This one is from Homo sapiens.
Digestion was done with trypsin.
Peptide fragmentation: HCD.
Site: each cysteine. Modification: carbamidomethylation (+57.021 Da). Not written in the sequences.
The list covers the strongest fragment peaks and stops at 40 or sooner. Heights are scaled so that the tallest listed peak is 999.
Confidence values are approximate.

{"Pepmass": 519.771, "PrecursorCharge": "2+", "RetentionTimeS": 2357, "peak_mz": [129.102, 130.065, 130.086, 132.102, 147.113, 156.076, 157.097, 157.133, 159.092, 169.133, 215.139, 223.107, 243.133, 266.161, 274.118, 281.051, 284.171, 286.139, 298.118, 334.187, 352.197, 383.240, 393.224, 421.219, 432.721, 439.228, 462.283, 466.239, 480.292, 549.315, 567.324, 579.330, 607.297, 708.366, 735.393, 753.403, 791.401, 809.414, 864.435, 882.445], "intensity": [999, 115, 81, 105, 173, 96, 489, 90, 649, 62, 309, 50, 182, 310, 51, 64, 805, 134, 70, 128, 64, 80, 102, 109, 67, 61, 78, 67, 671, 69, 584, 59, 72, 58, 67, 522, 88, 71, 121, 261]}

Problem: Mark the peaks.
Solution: 147.113 [y1], 284.171 [y2], 383.240 [y3], 480.292 [y4], 567.324 [y5], 753.403 [y6], 882.445 [y7], 157.097 [b1], 286.139 [b2], 130.086 [y1-17], 266.161 [y2-18], 462.283 [y4-18], 549.315 [y5-18], 735.393 [y6-18], 864.435 [y7-18], 432.721 [y7-18(2+)], 129.102 [a1], 274.118 [int. WS], 334.187 [int. PVH], 421.219 [int. SPVH], 159.092 [Imm-W]

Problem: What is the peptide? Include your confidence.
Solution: [Carbamyl]-LEWSPVHK - 99%

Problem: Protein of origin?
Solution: V-type proton ATPase subunit H (ATP6V1H, Q9UI12), residues 364 to 371.

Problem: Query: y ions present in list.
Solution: y1, y2, y3, y4, y5, y6 and y7.

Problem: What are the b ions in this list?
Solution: b1 and b2.